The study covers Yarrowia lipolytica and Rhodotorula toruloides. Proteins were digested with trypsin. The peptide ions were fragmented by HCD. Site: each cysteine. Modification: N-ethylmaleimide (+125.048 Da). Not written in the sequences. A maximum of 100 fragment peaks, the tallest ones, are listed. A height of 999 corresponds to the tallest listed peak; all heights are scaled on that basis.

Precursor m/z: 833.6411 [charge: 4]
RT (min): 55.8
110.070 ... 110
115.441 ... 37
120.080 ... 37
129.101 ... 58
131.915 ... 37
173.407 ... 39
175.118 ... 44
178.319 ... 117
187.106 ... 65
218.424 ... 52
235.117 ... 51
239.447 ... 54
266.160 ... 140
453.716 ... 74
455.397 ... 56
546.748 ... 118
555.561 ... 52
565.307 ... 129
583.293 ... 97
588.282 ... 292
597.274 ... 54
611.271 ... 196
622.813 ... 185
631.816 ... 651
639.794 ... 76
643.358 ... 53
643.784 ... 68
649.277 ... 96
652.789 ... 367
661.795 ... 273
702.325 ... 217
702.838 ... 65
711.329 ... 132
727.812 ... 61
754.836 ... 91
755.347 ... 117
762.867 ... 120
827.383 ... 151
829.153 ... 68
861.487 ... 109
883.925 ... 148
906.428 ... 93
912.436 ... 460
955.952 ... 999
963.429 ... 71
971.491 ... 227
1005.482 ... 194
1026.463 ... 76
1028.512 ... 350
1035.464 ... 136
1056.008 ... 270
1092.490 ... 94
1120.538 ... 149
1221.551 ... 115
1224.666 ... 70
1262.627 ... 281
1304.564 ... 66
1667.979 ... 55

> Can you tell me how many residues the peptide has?
Peptide length = 31 residues.

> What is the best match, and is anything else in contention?
1. HKPVEGEEGEETVSGLEFDPHGPPPDAYGVR, probability 99%

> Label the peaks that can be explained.
immonium H (110.070), immonium F (120.080), y1 (175.118), internal-VS (187.106), internal-PH (235.117), b2 (266.160), b8^2 (453.716), b10^2 (546.748), y5 (565.307), y11^2 (583.293), b11^2 (611.271), y12-18^2 (622.813), y12^2 (631.816), b12-18^2 (652.789), b12^2 (661.795), b13-18^2 (702.325), b13^2 (711.329), y14^2 (762.867), y15^2 (827.383), y16^2 (883.925), b8 (906.428), y17^2 (912.436), y18^2 (955.952), y9 (971.491), y19^2 (1005.482), b19-18^2 (1026.463), y10 (1028.512), b19^2 (1035.464), y20^2 (1056.008), b10 (1092.490), y21^2 (1120.538), y12 (1262.627), b12-18 (1304.564)

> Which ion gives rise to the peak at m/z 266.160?
The m/z 266.160 peak is b2, meaning the first 2 residues (HK), charge 1+.

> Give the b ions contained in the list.
b2, b8, b10, b11, b12, b13 and b19.

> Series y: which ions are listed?
y1, y5, y9, y10, y11, y12, y14, y15, y16, y17, y18, y19, y20 and y21.

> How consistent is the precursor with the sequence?
We calculate m/z 833.6430, so the error is -2.3 ppm.